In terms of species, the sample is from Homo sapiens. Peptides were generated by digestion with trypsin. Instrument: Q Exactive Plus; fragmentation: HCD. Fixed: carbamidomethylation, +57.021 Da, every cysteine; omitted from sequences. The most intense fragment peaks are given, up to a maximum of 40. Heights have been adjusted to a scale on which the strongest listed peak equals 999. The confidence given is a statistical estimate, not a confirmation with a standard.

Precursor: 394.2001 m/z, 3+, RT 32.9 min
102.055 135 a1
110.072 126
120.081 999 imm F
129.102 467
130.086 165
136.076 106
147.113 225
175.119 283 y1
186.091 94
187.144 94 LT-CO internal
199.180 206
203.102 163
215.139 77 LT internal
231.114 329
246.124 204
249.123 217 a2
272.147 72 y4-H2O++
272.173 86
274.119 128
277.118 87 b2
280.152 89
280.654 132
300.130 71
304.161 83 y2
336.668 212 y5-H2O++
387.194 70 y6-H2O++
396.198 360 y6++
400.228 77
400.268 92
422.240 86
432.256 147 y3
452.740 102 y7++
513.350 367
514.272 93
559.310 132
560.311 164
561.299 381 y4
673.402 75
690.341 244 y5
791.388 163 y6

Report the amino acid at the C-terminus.
R, arginine.

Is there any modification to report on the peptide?
No modifications to list.

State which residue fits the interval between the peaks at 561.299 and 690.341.
With a residue mass of 129.043, glutamate (E) matches the gap of 129.042.

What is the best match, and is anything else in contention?
EFLTEEKER 0.99

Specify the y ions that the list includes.
y1, y2, y3, y4, y5, y6 and y7.

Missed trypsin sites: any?
Cleavage did not occur after K7; the total is 1.

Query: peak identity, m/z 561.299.
That's y4 at m/z 561.299, in other words the last 4 residues (EKER), charge 1+.